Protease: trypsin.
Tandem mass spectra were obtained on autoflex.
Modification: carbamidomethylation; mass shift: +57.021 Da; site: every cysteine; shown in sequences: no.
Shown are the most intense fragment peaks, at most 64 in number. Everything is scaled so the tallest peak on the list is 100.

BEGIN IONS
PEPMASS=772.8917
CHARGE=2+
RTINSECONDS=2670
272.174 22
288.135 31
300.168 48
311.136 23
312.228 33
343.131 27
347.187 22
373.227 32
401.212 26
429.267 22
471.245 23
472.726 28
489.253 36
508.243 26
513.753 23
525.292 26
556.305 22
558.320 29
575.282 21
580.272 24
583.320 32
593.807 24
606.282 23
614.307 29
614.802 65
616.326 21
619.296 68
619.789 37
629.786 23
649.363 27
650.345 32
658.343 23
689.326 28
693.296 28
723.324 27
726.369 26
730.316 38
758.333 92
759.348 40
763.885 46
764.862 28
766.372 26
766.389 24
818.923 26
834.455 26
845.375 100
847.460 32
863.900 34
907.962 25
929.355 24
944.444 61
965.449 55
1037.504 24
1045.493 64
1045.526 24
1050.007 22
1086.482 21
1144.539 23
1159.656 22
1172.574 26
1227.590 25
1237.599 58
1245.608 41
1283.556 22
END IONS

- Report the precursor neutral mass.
  The expression (m/z − 1.00728) × 2 evaluates to 1543.769 Da.

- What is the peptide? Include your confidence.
  - IWTVTVSPEQNDR, very high, 99%

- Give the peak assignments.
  {"272.174": "a2", "300.168": "b2", "373.227": "a3", "472.726": "y8 2+", "583.320": "b5-H2O", "614.307": "y11-H2O 2+", "614.802": "y11-NH3 2+", "758.333": "y6", "763.885": "precursor-H2O 2+", "845.375": "y7", "944.444": "y8", "1045.493": "y9", "1227.590": "y11-H2O", "1245.608": "y11"}

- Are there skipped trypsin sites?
  No site was missed.